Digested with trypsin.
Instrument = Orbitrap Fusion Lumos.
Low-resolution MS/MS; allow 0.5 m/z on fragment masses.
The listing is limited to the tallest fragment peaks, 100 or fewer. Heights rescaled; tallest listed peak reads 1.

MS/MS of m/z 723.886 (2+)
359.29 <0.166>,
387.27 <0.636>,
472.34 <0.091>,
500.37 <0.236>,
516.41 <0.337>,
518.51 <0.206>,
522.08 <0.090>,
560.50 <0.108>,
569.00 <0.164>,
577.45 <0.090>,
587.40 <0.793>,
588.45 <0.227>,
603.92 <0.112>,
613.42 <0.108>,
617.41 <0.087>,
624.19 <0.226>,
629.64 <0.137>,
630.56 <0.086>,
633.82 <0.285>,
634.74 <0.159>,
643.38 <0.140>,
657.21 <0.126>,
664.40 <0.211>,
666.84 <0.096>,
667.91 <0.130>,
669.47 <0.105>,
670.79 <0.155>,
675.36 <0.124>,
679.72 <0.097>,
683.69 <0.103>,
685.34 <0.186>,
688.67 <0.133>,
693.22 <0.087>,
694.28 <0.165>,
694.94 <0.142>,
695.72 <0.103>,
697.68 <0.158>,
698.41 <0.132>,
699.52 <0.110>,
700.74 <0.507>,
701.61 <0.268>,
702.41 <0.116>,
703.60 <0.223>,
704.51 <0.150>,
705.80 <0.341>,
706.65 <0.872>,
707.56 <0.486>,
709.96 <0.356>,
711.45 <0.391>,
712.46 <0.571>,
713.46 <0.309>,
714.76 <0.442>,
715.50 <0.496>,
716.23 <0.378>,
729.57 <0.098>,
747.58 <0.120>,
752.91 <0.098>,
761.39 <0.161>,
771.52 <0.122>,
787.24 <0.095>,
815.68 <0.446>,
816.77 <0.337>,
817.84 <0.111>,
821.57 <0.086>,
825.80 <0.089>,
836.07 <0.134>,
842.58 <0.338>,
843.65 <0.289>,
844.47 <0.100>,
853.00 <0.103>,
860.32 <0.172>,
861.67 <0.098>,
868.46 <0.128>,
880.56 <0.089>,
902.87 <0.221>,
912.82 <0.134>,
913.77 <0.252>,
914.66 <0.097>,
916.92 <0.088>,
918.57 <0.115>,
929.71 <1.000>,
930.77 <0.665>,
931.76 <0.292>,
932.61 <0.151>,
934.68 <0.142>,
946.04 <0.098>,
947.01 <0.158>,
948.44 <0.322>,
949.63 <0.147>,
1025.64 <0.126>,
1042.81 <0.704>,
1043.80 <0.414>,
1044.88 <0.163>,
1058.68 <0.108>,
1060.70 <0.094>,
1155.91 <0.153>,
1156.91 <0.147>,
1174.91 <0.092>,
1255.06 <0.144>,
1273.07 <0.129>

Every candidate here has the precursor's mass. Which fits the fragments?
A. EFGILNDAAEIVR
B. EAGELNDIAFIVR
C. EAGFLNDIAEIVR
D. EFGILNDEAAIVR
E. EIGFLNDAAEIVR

C, namely EAGFLNDIAEIVR. Matched b and y ions stand at 9 for A, 9 for B, 15 for C, 6 for D and 9 for E.

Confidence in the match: near certain, 99%
Fragment assignments:
387.27 → y(3)+ or b(4)-H2O+
500.37 → b(5)-H2O+
516.41 → y(4)+
518.51 → b(5)+
587.40 → y(5)+
588.45 → y(5)+ isotope
624.19 → y(11)++
700.74 → y(6)+
701.61 → y(6)+ isotope
714.76 → precursor-H2O++
729.57 → b(7)-H2O+
747.58 → b(7)+
815.68 → y(7)+
842.58 → b(8)-H2O+
929.71 → y(8)+
930.77 → y(8)+ isotope
1042.81 → y(9)+
1043.80 → y(9)+ isotope
1060.70 → b(10)+